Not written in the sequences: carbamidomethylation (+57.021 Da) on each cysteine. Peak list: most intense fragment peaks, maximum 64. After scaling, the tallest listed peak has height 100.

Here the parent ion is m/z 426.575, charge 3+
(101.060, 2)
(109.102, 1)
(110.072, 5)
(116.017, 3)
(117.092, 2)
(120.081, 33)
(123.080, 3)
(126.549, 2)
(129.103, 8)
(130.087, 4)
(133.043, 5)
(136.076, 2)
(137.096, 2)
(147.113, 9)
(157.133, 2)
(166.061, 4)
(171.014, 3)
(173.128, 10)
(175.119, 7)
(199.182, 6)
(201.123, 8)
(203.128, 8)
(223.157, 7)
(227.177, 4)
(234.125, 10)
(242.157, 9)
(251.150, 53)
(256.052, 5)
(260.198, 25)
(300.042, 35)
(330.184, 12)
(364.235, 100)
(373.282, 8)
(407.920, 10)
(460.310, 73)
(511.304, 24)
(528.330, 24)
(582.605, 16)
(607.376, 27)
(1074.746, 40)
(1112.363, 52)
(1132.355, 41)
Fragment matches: y1 +K = 147.113 | y2 +L = 260.198 | y3 +L = 373.282 | y4 +S = 460.310 | y5 +F = 607.376 | b2 +LH = 251.150 | b3 +L = 364.235 | b4 +F = 511.304 | y1-H2O = 129.103 | y1-NH3 = 130.087 | a2 = 223.157 | int(SL-CO) = 173.128 | int(LL-CO) = 199.182 | int(SL) = 201.123 | int(LL) = 227.177 | imm. H = 110.072 | imm. F = 120.081 | imm. C(cam) = 133.043
Peptide call: LHLFCFSLLK [near certain, 99%]
Calculated monoisotopic mass: 1276.7002 Da | Explained intensity: 58% | Bond coverage: 8 of 9 | Protein's organism: Toxoplasma gondii | Order not shown by the fragments: L1-H2

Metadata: Species listed for the study: Homo sapiens and Toxoplasma gondii RH. The sample: strain: RH AP2XII-1 mAID / AP2XI-2 mAID; material: infected human foreskin fibroblast cells; genotype: AP2XII-1 and AP2XI-2 conditional double knockdown (auxin-inducible degron); treatment: indole-3-acetic acid (AP2 depletion); time: 48 h; medium: DMEM with 10% fetal bovine serum. Digestion: trypsin. MS/MS acquired on Q Exactive HF.